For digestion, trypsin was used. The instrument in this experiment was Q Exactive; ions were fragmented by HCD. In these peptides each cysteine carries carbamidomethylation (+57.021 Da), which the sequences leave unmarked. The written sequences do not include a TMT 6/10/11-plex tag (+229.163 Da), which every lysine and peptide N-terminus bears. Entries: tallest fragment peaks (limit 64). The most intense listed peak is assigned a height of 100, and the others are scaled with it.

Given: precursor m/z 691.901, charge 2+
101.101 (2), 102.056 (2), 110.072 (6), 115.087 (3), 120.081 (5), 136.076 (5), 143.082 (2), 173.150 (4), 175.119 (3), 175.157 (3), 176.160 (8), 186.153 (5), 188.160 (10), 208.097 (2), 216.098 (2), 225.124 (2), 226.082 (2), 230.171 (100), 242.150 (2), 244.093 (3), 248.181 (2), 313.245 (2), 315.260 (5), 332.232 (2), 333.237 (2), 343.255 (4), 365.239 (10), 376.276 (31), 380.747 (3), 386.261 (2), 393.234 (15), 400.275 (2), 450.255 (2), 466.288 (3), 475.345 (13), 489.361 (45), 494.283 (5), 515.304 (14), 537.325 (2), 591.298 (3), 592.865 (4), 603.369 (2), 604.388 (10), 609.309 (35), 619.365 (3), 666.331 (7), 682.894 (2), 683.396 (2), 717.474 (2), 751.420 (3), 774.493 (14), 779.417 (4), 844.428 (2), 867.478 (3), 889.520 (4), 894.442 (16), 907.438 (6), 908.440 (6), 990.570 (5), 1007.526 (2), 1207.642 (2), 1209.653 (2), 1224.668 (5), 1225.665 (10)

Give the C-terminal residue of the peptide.
Lysine, i.e. K.

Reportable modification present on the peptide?
Nope.

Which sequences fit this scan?
YTDGIDLK [99%]

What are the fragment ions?
136.076 (imm(Y)), 230.171 (intact tag), 365.239 (a1), 376.276 (y1), 393.234 (b1), 466.288 (a2), 489.361 (y2), 494.283 (b2), 591.298 (b3-H2O), 604.388 (y3), 609.309 (b3), 666.331 (b4), 682.894 (prec-H2O²⁺), 683.396 (prec-H2O²⁺ iso1), 717.474 (y4), 751.420 (a5), 774.493 (y5), 779.417 (b5), 889.520 (y6), 894.442 (b6), 990.570 (y7), 1007.526 (b7)

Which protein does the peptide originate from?
Collagen alpha-5(VI) chain (Col6a5, A6H584), residues 531 to 538.

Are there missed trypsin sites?
No site was missed.